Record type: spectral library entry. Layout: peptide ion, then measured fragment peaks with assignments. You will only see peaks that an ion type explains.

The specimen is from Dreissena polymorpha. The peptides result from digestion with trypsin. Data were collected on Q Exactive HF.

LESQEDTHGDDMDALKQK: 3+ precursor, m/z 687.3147
147.113 0.08 = y1
198.087 0.02 = int. SQ-H2O
215.139 1.00 = a2
216.098 0.17 = int. SQ
239.113 0.07 = int. TH
242.187 0.02 = int. LK
243.134 0.46 = b2
257.160 0.21 = y2-H2O
258.144 0.22 = y2-NH3
275.172 0.25 = y2
327.130 0.02 = int. ESQ-H2O
330.165 0.03 = b3
345.140 0.05 = int. ESQ
403.266 0.20 = y3
460.170 0.05 = int. SQED
516.354 0.09 = y4
587.388 0.17 = y5
629.299 0.07 = y11^2
679.820 0.09 = y12^2
702.412 0.06 = y6
728.811 0.02 = y13-NH3^2
737.330 0.08 = y13^2
764.275 0.02 = b14-NH3^2
792.851 0.02 = y14-H2O^2
793.349 0.05 = y14-NH3^2
801.852 0.07 = y14^2
833.451 0.09 = y7
857.374 0.09 = y15-NH3^2
900.401 0.03 = y16-H2O^2
900.888 0.05 = y16-NH3^2
909.402 0.35 = y16^2
948.474 0.06 = y8
965.411 0.05 = y17-NH3^2
973.919 0.07 = y17^2
1063.496 0.05 = y9
1120.531 0.28 = y10
1257.592 0.09 = y11
1526.577 0.03 = b14-H2O
1544.604 0.07 = b14
Estimated confidence: 99%